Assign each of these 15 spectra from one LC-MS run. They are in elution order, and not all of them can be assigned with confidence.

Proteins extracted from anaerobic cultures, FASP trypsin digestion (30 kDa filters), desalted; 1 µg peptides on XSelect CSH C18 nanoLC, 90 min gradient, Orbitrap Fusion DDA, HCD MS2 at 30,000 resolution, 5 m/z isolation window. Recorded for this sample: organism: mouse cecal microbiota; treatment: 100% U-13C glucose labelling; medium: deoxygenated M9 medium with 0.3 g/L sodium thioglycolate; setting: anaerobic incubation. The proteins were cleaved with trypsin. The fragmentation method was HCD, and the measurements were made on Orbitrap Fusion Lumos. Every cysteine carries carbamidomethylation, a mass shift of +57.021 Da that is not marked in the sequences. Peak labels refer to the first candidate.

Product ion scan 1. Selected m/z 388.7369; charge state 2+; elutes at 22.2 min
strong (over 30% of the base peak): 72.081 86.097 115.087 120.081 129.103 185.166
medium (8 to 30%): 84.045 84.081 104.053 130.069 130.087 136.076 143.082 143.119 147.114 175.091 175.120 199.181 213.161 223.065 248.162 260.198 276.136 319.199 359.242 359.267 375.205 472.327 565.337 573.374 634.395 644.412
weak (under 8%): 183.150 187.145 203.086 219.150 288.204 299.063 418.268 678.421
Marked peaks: 147.114: y1 +K, 260.198: y2 +L, 359.267: y3 +V, 634.395: y5 +FQ, 143.082: b2 +AA, 129.103: y1-H2O, 130.087: y1-NH3, 115.087: a2, 185.166: internal-VL-CO, 213.161: internal-VL, 276.136: internal-FQ, 375.205: internal-FQV, 72.081: immonium V, 84.045: immonium Q-NH3, 84.081: immonium K-NH3, 86.097: immonium L/I, 120.081: immonium F
Sequence: AAFQVLK
P(correct): 0.35
Alternative assignments: other, probability 0.65
Measured neutral mass: 775.459 Da

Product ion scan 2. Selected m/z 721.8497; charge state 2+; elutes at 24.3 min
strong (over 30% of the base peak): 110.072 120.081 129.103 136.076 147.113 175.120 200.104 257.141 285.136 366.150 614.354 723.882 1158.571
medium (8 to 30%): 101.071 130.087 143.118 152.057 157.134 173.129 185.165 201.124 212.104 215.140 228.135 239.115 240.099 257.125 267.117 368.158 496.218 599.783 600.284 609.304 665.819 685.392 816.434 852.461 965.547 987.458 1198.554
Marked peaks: 175.120: y1 +R, 1158.571: y9, 285.136: b2 +HF, 600.284: y4-H2O, 257.141: a2, 101.071: immonium Q, 110.072: immonium H, 120.081: immonium F
Sequence: HFALNNQEQWR
P(correct): 0.35
Alternative assignments: other, probability 0.65
Measured neutral mass: 1441.685 Da

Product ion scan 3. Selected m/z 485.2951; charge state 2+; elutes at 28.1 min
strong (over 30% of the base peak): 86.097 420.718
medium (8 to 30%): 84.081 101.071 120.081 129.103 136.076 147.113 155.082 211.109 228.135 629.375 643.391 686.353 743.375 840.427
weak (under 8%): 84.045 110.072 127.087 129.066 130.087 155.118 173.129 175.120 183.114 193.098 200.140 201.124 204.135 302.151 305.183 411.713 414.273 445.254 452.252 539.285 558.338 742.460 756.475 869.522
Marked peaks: 175.120: y1 +R, 629.375: y5, 742.460: y6 +L, 228.135: b2 +NI, 211.109: b2-NH3, 200.140: a2, 86.097: immonium L/I
Sequence: NILNNIIR
P(correct): 0.55
Alternative assignments: other, probability 0.45
Measured neutral mass: 968.576 Da
Further peaks fit a co-eluting peptide: GAPGFSFGTK, 2+, precursor 484.75. Ions: 129.066: b2, 147.113: y1, 305.183: y3, 452.252: y4, 539.285: y5, 686.353: y6, 743.375: y7, 840.427: y8

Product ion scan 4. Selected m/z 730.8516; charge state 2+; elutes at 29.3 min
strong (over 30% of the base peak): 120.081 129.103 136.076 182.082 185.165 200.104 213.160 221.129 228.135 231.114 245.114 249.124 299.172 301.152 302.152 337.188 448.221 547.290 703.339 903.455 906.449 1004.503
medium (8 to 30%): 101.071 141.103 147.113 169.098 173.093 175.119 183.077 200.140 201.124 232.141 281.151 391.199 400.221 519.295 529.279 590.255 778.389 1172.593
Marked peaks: nothing assigned
Sequence: unassigned
Measured neutral mass: 1459.689 Da

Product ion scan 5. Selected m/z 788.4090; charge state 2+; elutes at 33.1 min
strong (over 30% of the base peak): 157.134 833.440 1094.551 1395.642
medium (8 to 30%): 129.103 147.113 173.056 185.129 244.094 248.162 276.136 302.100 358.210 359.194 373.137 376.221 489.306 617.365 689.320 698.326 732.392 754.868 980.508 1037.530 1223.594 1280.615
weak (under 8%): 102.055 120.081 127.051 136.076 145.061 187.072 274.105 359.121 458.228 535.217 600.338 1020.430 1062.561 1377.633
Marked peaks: nothing assigned
Sequence: not identified
Measured neutral mass: 1574.803 Da

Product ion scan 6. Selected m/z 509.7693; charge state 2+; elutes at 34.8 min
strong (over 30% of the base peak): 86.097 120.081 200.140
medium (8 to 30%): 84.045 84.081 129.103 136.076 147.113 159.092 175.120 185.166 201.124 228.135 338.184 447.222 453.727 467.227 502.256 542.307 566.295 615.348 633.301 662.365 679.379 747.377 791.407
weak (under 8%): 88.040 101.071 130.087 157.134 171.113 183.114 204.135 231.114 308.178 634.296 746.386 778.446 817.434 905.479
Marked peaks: 175.120: y1 +R, 662.365: y5, 791.407: y6 +E, 228.135: b2 +NL, 200.140: a2, 84.045: immonium E-H2O, 86.097: immonium L/I, 159.092: immonium W
Sequence: NLETWVTR
P(correct): 0.45
Alternative assignments: other, probability 0.55
Measured neutral mass: 1017.524 Da

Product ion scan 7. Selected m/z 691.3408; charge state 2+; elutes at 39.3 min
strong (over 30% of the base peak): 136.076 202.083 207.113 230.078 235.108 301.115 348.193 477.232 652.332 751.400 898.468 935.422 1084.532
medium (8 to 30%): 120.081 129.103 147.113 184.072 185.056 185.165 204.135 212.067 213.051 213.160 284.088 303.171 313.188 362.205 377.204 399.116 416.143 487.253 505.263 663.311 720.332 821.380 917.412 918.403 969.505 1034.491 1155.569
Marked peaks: nothing assigned
Sequence: not identified
Measured neutral mass: 1380.667 Da

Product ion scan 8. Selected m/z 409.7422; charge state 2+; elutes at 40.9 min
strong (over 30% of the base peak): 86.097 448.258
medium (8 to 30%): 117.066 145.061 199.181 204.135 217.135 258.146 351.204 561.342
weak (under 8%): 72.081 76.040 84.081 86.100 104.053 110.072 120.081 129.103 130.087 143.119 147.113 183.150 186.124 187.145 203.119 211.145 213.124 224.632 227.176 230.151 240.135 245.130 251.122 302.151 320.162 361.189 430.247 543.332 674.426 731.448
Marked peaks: 147.113: y1 +K, 204.135: y2 +G, 351.204: y3 +F, 448.258: y4 +P, 224.632: y4²⁺, 561.342: y5 +L, 674.426: y6 +L, 731.448: y7 +G, 145.061: b2 +SG, 258.146: b3 +L, 129.103: y1-H2O, 130.087: y1-NH3, 186.124: y2-H2O, 430.247: y4-H2O, 240.135: b3-H2O, 117.066: a2, 230.151: a3, 183.150: internal-LP-CO, 199.181: internal-LL-CO, 211.145: internal-LP, 217.135: internal-PF-CO, 227.176: internal-LL, 245.130: internal-PF, 302.151: internal-PFG, 84.081: immonium K-NH3, 86.097: immonium L/I, 120.081: immonium F
Sequence: SGLLPFGK
P(correct): 0.99
Measured neutral mass: 817.470 Da

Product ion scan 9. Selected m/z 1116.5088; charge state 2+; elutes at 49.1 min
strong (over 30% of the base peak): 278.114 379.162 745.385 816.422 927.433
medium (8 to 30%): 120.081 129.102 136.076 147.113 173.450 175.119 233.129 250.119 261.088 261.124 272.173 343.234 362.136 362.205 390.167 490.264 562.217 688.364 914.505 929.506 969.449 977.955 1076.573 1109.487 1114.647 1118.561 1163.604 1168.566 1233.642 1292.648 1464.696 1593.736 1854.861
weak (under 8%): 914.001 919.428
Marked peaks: nothing assigned
Sequence: none found
Measured neutral mass: 2231.003 Da

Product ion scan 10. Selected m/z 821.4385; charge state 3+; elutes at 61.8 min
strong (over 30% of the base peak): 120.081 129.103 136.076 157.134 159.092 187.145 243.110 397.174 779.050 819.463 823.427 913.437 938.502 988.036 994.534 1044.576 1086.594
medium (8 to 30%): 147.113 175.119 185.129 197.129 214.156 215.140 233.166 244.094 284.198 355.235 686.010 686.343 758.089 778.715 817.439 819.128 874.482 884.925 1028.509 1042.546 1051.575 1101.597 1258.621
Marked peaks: 215.140: b2 +TI, 817.439: b14²⁺, 938.502: b16²⁺ +IE, 988.036: b17²⁺ +V, 1044.576: b18²⁺ +L, 1101.597: b19²⁺ +N, 243.110: y2-H2O, 244.094: y2-NH3, 197.129: b2-H2O, 187.145: a2, 355.235: internal-ILQ
Sequence: TILQAIHEESVRQQIEVLNQN
P(correct): 0.90
Measured neutral mass: 2461.294 Da

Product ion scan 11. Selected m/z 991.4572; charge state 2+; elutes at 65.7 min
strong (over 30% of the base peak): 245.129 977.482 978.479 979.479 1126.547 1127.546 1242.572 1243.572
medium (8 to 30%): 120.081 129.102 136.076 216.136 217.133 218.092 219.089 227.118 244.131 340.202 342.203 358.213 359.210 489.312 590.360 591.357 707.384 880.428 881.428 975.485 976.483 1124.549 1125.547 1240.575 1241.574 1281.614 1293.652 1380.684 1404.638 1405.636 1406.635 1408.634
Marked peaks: 1281.614: y10, 120.081: immonium F, 136.076: immonium Y
Sequence: NATNWNPDLIYFDNER
P(correct): 0.60
Alternative assignments: other, probability 0.40
Measured neutral mass: 1980.900 Da

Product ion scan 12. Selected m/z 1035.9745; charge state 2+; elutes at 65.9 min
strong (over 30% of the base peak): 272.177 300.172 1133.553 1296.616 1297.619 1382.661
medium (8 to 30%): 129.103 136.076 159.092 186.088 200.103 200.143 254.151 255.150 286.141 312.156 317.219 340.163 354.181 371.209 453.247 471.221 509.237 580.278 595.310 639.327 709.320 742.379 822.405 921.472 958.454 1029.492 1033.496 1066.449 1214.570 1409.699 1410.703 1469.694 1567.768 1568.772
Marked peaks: nothing assigned
Sequence: unassigned
Measured neutral mass: 2069.934 Da

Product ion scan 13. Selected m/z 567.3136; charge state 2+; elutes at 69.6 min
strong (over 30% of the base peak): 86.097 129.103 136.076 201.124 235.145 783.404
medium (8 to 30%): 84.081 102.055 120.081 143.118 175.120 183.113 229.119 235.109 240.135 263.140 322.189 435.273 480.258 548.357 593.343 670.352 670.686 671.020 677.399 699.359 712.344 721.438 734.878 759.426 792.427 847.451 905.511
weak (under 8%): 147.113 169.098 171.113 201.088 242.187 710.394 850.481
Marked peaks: 175.120: y1 +R, 322.189: y2 +F, 435.273: y3 +L, 548.357: y4 +L, 677.399: y5 +E, 792.427: y6 +D, 905.511: y7 +L, 229.119: b2 +EV, 699.359: b6, 102.055: a1, 201.124: a2, 86.097: immonium L/I, 120.081: immonium F
Sequence: EVLDELLFR
P(correct): 0.98
Measured neutral mass: 1132.613 Da

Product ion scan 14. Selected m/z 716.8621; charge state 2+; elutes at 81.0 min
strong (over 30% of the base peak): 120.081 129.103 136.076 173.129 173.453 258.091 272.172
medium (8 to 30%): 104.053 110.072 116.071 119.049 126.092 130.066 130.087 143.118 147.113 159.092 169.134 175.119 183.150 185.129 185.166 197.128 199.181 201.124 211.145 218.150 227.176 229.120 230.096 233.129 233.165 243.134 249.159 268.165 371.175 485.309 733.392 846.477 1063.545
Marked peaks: nothing assigned
Sequence: not identified
Measured neutral mass: 1431.710 Da

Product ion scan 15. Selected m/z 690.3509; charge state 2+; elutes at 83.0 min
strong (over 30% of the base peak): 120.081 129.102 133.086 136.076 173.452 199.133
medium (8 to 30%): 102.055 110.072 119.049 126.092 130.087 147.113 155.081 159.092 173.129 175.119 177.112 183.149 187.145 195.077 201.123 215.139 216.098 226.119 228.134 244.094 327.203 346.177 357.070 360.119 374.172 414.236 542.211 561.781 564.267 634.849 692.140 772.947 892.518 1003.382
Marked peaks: nothing assigned
Sequence: unidentified
Measured neutral mass: 1378.687 Da